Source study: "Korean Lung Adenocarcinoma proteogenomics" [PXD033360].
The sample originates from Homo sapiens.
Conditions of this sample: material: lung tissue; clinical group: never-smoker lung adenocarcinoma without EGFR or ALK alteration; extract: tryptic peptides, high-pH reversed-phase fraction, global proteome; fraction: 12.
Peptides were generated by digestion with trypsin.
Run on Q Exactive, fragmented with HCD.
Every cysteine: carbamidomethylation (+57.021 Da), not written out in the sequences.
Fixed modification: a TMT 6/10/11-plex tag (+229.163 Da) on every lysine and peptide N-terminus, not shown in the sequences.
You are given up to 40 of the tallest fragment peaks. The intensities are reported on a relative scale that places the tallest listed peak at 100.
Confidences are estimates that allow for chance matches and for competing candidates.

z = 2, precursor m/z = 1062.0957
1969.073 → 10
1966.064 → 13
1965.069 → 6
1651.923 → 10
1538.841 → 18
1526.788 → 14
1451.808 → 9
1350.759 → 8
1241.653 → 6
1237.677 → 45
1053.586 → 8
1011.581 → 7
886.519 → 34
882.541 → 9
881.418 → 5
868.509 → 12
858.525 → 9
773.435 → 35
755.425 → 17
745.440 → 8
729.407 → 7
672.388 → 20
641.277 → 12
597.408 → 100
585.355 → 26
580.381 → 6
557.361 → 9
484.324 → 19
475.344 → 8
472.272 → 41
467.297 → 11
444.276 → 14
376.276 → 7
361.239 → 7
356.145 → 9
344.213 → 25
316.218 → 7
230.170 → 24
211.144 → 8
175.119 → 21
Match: NQLSTLPEELGDLPLVR [firm, 99%]
Calculated mass: 2122.1837 Da
Backbone bonds with an ion: 11 of 16
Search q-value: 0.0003
Taxon: Homo sapiens
Precursor neutral mass: 2122.177 Da
Residues whose order the peaks leave open: P7-E8, L10-D12, P14-V16
Peak assignments: 175.119: y1+ | 211.144: int. LP | 230.170: cleaved tag | 316.218: a1+ | 344.213: b1+ | 356.145: int. PEE | 444.276: a2+ | 467.297: y4-NH3+ | 472.272: b2+ | 484.324: y4+ | 557.361: a3+ | 580.381: y5-NH3+ | 585.355: b3+ | 597.408: y5+ | 641.277: int. PEELGD | 672.388: b4+ | 745.440: a5+ | 755.425: b5-H2O+ | 773.435: b5+ | 858.525: a6+ | 868.509: b6-H2O+ | 882.541: y8+ | 886.519: b6+ | 1011.581: y9+ | 1053.586: parent-NH3++ | 1237.677: y11+ | 1241.653: b9+ | 1350.759: y12+ | 1451.808: y13+ | 1526.788: b12+ | 1538.841: y14+ | 1651.923: y15+